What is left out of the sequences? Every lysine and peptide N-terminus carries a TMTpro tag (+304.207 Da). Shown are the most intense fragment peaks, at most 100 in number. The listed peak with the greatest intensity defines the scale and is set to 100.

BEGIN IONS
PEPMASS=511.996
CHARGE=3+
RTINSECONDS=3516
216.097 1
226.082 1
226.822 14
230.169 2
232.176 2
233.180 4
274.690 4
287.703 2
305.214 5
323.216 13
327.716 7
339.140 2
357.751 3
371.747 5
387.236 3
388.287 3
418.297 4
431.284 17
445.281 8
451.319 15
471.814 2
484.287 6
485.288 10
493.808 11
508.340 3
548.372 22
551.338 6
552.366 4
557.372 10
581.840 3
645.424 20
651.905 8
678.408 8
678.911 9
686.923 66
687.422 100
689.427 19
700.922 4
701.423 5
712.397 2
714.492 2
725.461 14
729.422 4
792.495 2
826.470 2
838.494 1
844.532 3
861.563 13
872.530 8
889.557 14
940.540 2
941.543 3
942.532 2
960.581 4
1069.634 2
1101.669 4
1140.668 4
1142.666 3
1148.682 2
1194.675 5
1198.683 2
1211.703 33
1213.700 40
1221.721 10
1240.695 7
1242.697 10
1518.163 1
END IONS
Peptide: LRPAFPPK (prob. 0.99)
Mods: only the fixed ones; Elemental formula: C61[13C]14H122N14[15N]4O15; Bonds covered: 6 of 7; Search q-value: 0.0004
Identified fragments: y1 (451.319) | y2 (548.372) | y2(2+) (274.690) | y3 (645.424) | y3(2+) (323.216) | y4 (792.495) | y6 (960.581) | b1 (418.297) | b2(2+) (287.703) | b4(2+) (371.747) | b5 (889.557) | b5(2+) (445.281) | b6(2+) (493.808) | b2-NH3 (557.372) | b3-NH3(2+) (327.716) | b4-NH3 (725.461) | b5-NH3 (872.530) | a5 (861.563) | cleaved tag (305.214)

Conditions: The protease used was trypsin. Measurements were performed with Orbitrap Fusion Lumos as the instrument.